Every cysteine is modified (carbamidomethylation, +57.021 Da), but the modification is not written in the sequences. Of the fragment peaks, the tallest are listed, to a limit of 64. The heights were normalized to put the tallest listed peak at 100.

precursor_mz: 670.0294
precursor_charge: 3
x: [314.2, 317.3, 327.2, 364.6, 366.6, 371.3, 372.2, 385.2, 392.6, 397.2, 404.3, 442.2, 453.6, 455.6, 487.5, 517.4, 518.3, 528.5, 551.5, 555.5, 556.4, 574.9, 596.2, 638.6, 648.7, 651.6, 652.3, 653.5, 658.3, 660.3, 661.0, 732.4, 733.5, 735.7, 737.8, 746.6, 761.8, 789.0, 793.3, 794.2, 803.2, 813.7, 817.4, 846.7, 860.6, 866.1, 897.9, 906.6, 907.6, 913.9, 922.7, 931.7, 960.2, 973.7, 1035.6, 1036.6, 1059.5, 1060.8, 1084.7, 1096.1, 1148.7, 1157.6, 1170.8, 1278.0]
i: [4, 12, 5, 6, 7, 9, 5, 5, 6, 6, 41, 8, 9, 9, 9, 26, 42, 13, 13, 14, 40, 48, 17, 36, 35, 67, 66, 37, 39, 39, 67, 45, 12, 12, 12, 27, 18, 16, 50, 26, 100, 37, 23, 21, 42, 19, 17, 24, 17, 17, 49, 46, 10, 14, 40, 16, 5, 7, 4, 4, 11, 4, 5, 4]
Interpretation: HGVQELEIELQSQLSK(+42.01)K, 0.90
Mass error: +1.3 ppm
Explained intensity: 46%
Backbone bonds with an ion: 9 of 16
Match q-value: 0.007
Protein's organism: Homo sapiens
Order not fixed by the main ion series: H1-E7, S12-Q13
Fragment ions:
y2	317.3
y6²⁺	366.6
b7²⁺	397.2
y3	404.3
b8²⁺	453.6
y8²⁺	487.5
y4	517.4
b9²⁺	518.3
b10²⁺	574.9
b11²⁺	638.6
y6	732.4
y6 13C	733.5
b13²⁺	746.6
b14²⁺	803.2
b15²⁺	846.7
y7	860.6
b8	906.6
b16-H2O²⁺	922.7
b16²⁺	931.7
y8	973.7
b9	1035.6
b9 13C	1036.6
y9-H2O	1084.7
b10	1148.7

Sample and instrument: Organism(s): Arabidopsis thaliana. Proteolytic enzyme: trypsin. Run on LTQ Orbitrap Velos. Fragment masses are of low resolution, good to about 0.5 m/z.